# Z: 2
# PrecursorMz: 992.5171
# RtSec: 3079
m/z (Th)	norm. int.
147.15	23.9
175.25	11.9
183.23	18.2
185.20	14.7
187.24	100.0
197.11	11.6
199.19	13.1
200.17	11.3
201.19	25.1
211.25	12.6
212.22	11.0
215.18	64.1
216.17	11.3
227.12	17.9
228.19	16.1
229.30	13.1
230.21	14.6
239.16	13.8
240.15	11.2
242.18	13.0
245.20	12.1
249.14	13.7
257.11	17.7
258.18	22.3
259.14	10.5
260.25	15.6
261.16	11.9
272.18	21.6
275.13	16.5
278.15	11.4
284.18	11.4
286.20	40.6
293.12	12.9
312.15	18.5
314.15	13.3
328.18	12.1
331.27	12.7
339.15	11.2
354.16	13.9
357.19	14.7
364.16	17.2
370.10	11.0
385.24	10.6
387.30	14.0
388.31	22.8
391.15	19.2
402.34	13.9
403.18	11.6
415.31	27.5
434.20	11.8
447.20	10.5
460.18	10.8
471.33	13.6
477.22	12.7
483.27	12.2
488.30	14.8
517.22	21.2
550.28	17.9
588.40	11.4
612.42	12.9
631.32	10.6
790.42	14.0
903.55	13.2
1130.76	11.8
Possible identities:
1. DVAEYLYNLLSDSIIQK (99%)
Modified residues: none
Molecular formula: C90H142N20O30
Precursor mass error: -0.2 ppm
Intensity explained: 38%
Cleavages seen: 10 of 16
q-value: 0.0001
From protein: Signal recognition particle receptor subunit beta (410469, A0A7M7R4R9)
Precursor neutral mass: 1983.020 Da
Residues the ladder does not order: D1-V2, Y5-Y7, N8-L9, S11-D12, S13-I14
Fragment ions:
147.15: y1
187.24: a2
197.11: b2-H2O
215.18: b2
258.18: a3 or y2-NH3
275.13: y2
286.20: b3
387.30: a4
388.31: y3
415.31: b4
550.28: a5
588.40: y5
790.42: y7
903.55: y8
1130.76: y10

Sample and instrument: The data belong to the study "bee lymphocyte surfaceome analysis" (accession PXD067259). This sample is of Apis mellifera origin. Conditions of this sample: material: hemocytes; extract: cell-surface tryptic shaving peptides. The protein sample was treated with trypsin for digestion. Data were collected with HCD fragmentation on Orbitrap Exploris 240. MS2 resolution: low (0.5 m/z tolerance).